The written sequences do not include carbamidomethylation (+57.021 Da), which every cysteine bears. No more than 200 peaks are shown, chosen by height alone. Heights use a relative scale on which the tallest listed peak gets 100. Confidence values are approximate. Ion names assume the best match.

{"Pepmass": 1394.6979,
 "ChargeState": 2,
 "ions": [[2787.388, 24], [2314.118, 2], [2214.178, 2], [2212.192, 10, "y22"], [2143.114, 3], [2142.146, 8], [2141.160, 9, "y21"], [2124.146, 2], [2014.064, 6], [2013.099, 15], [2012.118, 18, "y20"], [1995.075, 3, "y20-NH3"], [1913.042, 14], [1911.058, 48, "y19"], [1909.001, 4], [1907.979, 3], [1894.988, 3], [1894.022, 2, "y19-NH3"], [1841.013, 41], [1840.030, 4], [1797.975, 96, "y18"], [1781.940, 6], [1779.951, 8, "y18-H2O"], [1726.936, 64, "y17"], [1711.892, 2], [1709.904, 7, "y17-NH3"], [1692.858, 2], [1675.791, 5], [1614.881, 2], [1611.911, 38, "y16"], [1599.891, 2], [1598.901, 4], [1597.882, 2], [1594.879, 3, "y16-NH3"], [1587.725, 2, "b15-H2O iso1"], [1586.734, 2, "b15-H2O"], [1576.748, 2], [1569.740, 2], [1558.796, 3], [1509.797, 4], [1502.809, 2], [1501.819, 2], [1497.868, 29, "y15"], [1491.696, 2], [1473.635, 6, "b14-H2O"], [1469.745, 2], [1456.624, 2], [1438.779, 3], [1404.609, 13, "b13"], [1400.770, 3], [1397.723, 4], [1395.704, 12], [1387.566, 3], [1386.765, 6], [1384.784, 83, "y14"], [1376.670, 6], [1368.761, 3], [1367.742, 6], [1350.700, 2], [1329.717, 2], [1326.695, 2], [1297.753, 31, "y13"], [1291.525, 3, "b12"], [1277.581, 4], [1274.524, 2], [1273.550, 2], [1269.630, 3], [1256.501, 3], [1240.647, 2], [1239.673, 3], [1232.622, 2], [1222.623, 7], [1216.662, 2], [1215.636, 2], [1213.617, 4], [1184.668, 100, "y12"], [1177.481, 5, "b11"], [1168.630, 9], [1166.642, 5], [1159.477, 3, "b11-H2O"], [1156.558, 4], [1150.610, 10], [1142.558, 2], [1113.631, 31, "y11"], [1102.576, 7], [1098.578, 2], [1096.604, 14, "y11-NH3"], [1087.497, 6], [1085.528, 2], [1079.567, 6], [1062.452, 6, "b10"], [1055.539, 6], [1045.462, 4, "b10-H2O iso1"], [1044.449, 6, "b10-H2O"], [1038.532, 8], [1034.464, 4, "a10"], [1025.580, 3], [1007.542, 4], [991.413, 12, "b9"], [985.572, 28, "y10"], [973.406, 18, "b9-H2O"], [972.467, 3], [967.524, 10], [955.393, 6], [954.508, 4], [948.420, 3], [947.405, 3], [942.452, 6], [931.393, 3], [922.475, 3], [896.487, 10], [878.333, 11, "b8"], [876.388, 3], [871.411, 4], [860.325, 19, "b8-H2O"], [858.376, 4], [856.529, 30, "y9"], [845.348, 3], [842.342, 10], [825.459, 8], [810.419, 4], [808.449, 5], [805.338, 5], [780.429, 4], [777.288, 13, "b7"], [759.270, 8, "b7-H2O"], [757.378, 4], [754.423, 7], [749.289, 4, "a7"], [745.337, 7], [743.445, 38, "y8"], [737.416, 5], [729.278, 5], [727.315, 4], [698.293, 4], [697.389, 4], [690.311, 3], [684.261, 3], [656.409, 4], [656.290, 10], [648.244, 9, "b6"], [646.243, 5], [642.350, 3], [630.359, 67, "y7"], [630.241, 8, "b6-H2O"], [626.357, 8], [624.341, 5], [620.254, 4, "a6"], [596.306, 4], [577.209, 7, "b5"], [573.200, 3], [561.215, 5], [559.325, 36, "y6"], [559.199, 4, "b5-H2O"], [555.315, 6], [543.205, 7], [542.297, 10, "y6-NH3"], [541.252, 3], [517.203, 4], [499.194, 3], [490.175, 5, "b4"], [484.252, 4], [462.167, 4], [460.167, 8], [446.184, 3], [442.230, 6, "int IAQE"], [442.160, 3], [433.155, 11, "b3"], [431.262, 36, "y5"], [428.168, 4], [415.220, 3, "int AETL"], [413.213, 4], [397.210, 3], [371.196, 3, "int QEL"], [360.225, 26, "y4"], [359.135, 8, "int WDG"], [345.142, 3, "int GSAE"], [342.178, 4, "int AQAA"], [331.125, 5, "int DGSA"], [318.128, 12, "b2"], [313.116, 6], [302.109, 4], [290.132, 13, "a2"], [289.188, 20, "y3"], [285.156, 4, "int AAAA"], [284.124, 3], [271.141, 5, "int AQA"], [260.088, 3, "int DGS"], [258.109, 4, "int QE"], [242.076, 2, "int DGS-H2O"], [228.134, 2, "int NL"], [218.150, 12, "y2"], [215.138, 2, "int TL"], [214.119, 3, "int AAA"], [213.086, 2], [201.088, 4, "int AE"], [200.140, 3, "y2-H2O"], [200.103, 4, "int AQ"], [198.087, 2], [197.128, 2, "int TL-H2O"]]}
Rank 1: MWDGSAETLADNLSIAQELLAQAAAAK
Confidence: 99%
Formula: C120H194N32O42S
Matched intensity: 66%
Bonds covered: 24 of 26
Source protein: Fructose-bisphosphate aldolase (fba2, A0ABY3Z4Z8)
Precursor neutral mass: 2787.381 Da
Peptide ends: one end was not made by the enzyme

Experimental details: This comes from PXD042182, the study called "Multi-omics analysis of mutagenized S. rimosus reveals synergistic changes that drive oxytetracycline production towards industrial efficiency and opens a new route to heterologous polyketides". Species sampled: Streptomyces rimosus subsp. rimosus. Sample details: material: cells. The digestion used trypsin. Spectrometer: Q Exactive HF. Note that fragments of known charge are reported as if singly charged.